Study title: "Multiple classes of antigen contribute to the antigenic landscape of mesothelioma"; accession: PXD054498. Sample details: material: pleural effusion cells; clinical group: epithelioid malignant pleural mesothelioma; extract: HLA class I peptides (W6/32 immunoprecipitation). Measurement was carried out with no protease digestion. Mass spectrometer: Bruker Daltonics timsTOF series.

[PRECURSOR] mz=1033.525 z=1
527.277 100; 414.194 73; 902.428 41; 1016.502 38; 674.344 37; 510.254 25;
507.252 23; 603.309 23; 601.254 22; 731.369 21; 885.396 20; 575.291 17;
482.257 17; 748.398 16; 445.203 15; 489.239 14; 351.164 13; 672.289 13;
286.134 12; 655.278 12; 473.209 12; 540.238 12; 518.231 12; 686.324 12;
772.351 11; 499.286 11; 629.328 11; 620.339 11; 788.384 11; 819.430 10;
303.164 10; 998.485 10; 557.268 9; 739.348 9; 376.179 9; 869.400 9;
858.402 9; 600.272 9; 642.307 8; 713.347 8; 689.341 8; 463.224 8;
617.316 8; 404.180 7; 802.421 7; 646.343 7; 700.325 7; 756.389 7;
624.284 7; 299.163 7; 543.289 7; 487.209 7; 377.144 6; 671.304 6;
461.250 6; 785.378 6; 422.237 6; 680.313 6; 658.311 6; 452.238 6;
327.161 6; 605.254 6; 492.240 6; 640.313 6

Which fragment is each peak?
507.252 -> y4+ | 620.339 -> y5+ | 748.398 -> y6+ | 819.430 -> y7+ | 286.134 -> b3+ | 414.194 -> b4+ | 527.277 -> b5+ | 674.344 -> b6+ | 788.384 -> b7+ | 902.428 -> b8+ | 489.239 -> y4-H2O+ | 603.309 -> y5-NH3+ | 731.369 -> y6-NH3+ | 510.254 -> b5-NH3+ | 885.396 -> b8-NH3+ | 499.286 -> a5+ | 646.343 -> a6+ | 1016.502 -> p-NH3+ | 299.163 -> int(VAQ)

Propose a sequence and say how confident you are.
  DVAQIFNNI (confidence 99%)

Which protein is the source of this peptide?
Calcium-binding protein 39 (CAB39, Q9Y376), residues 97 to 105.

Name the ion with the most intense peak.
Peak at m/z 527.277, assigned b5+: the first 5 residues (DVAQI), charge 1+.